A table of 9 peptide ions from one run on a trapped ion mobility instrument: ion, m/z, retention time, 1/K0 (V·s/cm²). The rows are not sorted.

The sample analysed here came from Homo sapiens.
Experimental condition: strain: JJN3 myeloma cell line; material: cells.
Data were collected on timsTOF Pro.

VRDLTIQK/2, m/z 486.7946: 32.3 min, 1/K0 0.819
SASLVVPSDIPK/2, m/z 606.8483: 69.3 min, 1/K0 0.926
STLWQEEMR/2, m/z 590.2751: 64.5 min, 1/K0 0.863
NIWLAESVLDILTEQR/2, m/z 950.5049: 117.0 min, 1/K0 1.224
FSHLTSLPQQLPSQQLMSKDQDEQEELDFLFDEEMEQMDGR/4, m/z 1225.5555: 108.4 min, 1/K0 1.033
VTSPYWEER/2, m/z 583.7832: 52.6 min, 1/K0 0.866
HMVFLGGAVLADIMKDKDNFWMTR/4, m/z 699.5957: 107.8 min, 1/K0 0.951
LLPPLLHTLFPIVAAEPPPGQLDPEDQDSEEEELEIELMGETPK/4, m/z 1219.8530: 116.8 min, 1/K0 1.176
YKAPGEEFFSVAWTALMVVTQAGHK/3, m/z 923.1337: 117.6 min, 1/K0 1.093